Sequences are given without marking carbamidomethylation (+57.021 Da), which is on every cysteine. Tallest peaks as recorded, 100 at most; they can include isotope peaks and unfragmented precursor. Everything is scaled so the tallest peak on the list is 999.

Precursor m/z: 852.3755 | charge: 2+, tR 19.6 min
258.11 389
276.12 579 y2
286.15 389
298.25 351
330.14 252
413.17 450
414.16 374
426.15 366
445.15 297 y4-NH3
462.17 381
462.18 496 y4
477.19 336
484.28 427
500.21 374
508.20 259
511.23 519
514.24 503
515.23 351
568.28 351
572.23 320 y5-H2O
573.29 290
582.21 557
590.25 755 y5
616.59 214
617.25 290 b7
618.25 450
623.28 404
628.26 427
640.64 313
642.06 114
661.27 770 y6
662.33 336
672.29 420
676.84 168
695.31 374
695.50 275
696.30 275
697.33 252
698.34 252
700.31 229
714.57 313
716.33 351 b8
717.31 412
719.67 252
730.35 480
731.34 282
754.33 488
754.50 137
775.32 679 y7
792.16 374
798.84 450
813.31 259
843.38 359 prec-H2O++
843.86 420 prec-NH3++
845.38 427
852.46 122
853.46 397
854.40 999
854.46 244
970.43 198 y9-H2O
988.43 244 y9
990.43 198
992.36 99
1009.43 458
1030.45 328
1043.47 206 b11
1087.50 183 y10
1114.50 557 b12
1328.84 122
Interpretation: TDGGQASVNVNAQDAQE (confidence 85%); another sequence or form (confidence 15%)
PTMs: none | Formula: C66H106N22O31 | Mass error: -1.8 ppm | Source protein: Exported protein (CCNA_01521, A0A0H3C6U0) | Taxon: Caulobacter vibrioides | Neutral mass: 1702.736 Da | Peptide ends: one end was not made by the enzyme | Order not fixed by the main ion series: T1-S7, N9-V10, D14-A15, Q16-E17

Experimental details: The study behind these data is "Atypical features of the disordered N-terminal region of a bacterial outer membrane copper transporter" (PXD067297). Sample: Caulobacter vibrioides NA1000. Conditions of this sample: strain: NA1000; medium: PYE. Proteins were digested with trypsin. Acquired on timsTOF Pro.